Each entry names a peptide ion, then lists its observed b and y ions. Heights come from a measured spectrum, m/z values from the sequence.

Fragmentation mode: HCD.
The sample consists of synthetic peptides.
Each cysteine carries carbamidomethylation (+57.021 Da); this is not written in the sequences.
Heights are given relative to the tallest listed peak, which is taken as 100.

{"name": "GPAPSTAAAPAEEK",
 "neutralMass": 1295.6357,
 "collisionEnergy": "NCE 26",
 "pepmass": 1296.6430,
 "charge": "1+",
 "peakList": [[511.251,4,"b6"],[573.288,97,"y5"],[582.288,5,"b7"],[644.325,50,"y6"],[653.325,13,"b8"],[715.362,32,"y7"],[724.362,100,"b9"],[786.399,13,"y8"],[821.415,5,"b10"],[887.447,8,"y9"],[892.452,10,"b11"],[1021.495,30,"b12"],[1071.532,69,"y11"],[1142.569,18,"y12"],[1150.537,30,"b13"]]}

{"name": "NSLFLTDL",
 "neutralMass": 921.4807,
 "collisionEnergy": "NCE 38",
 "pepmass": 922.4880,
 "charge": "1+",
 "peakList": [[132.102,3,"y1"],[202.082,41,"b2"],[247.129,8,"y2"],[315.166,100,"b3"],[462.235,5,"b4"]]}

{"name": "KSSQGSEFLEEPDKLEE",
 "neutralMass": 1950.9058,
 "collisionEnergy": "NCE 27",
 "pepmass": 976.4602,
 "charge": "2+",
 "peakList": [[148.060,2,"y1"],[216.134,8,"b2"],[277.103,4,"y2"],[303.166,4,"b3"],[390.187,6,"y3"],[431.225,6,"b4"],[488.246,3,"b5"],[518.282,24,"y4"],[575.278,6,"b6"],[611.783,2,"b11^2"],[633.309,5,"y5"],[704.321,17,"b7"],[730.362,81,"y6"],[781.870,11,"b14^2"],[838.412,96,"b15^2"],[851.389,18,"b8"],[859.404,21,"y7"],[868.897,3,"y15^2"],[902.934,100,"b16^2"],[912.413,9,"y16^2"],[964.473,27,"b9"],[988.447,15,"y8"],[1093.516,33,"b10"],[1101.531,11,"y9"],[1222.559,60,"b11"],[1248.599,6,"y10"],[1434.638,5,"b13"]]}

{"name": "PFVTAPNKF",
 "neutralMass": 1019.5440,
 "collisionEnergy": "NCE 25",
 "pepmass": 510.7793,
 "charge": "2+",
 "peakList": [[166.086,7,"y1"],[245.128,100,"b2"],[294.181,9,"y2"],[344.197,44,"b3"],[408.224,2,"y3"],[428.240,6,"b8^2"],[445.245,14,"b4"],[462.253,2,"y8^2"],[505.277,54,"y4"],[516.282,31,"b5"],[576.314,23,"y5"],[613.334,2,"b6"],[677.362,68,"y6"],[727.377,10,"b7"],[776.430,88,"y7"],[855.472,4,"b8"],[923.499,32,"y8"]]}

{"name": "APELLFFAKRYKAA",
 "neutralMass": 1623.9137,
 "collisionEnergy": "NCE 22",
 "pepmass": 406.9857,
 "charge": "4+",
 "peakList": [[161.092,1,"y2"],[169.097,4,"b2"],[298.140,5,"b3"],[318.855,4,"y8^3"],[367.878,8,"y9^3"],[368.727,2,"y6^2"],[404.245,14,"y7^2"],[405.573,4,"y10^3"],[411.224,10,"b4"],[443.268,3,"y11^3"],[477.780,46,"y8^2"],[486.282,7,"y12^3"],[488.950,4,"b12^3"],[512.629,3,"b13^3"],[518.633,100,"y13^3"],[524.308,8,"b5"],[551.314,37,"y9^2"],[607.856,13,"y10^2"],[608.352,9,"y5"],[664.398,10,"y11^2"],[671.376,1,"b6"],[728.919,6,"y12^2"],[807.484,1,"y7"]]}